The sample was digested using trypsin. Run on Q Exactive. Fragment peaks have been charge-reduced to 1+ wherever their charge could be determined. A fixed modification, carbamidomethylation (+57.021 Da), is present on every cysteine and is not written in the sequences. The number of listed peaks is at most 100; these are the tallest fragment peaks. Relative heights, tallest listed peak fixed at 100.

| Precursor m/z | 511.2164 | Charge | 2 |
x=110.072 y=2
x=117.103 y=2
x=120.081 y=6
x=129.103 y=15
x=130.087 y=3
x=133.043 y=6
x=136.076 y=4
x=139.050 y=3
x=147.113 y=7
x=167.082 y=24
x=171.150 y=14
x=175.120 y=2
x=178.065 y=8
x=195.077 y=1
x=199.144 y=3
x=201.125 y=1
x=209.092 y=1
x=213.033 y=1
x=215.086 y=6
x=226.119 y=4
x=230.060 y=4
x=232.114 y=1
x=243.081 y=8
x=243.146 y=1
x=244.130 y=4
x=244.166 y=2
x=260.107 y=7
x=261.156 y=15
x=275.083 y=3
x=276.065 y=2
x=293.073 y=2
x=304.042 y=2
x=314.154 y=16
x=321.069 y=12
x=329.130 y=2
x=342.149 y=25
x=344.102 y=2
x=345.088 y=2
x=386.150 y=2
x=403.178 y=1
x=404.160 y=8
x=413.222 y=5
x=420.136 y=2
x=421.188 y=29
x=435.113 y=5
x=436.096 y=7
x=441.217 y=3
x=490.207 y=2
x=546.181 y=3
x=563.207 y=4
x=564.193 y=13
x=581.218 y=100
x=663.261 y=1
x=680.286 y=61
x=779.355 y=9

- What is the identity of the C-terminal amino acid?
  It is lysine (K).

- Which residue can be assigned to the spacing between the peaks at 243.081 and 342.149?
  Spacing 99.068 -> valine (V), residue mass 99.068.

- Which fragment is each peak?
  y1	147.113
y2	261.156
y3	421.188
y4	581.218
y5	680.286
y6	779.355
b2	243.081
b3	342.149
b4	441.217
y1-H2O	129.103
y1-NH3	130.087
y2-H2O	243.146
y2-NH3	244.130
y3-H2O	403.178
y3-NH3	404.160
y4-H2O	563.207
y4-NH3	564.193
y5-NH3	663.261
a2	215.086
a3	314.154
a4	413.222
internal VV-CO	171.150
internal VV	199.144
internal VC-CO	232.114
internal VC	260.107
internal CN	275.083
internal CC-CO	293.073
internal CC	321.069
internal VCC	420.136
internal CCN	435.113
immonium C(cam)	133.043

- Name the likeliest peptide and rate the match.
  [-17.0265]-QMVVCCNK (99%)

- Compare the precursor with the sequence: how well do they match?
  The mass error is -0.8 ppm, as the calculated m/z is 511.2168.

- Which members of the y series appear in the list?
  y1, y2, y3, y4, y5 and y6.